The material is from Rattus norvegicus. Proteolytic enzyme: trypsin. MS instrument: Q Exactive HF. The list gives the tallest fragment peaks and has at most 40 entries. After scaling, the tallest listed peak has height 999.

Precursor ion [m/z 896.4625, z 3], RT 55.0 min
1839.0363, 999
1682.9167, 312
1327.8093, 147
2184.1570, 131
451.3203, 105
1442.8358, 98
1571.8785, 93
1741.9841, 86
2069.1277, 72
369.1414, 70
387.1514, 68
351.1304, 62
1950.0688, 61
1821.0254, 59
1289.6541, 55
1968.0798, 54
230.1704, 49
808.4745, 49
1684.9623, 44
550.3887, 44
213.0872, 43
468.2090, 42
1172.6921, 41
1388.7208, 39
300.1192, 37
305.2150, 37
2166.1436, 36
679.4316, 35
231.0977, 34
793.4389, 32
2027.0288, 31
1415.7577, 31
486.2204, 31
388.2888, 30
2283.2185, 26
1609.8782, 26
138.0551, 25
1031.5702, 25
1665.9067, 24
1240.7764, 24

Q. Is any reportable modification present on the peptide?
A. Yes. Modification entry: a TMTpro tag on K15 and a TMTpro tag on K19.

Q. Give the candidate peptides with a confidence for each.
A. ETSSVDTEPGLEDSK[+304.2071]EEVK[+304.2071] - 99%

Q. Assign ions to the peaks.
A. 1839.0363 [y11], 1327.8093 [y6], 2184.1570 [y14], 451.3203 [y1], 1442.8358 [y7], 1571.8785 [y8], 1741.9841 [y10], 2069.1277 [y13], 387.1514 [b4-18], 1950.0688 [y12-18], 1821.0254 [y11-18], 1968.0798 [y12], 808.4745 [y4], 1684.9623 [y9], 550.3887 [y2], 213.0872 [b2-18], 300.1192 [b3-18], 305.2150 [intact tag], 2166.1436 [y14-18], 679.4316 [y3], 231.0977 [b2], 486.2204 [b5-18], 2283.2185 [y15], 1240.7764 [y5]

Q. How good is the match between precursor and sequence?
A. Calculated m/z: 896.4633; error: -0.9 ppm.

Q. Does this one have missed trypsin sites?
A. The peptide has 1, after K15.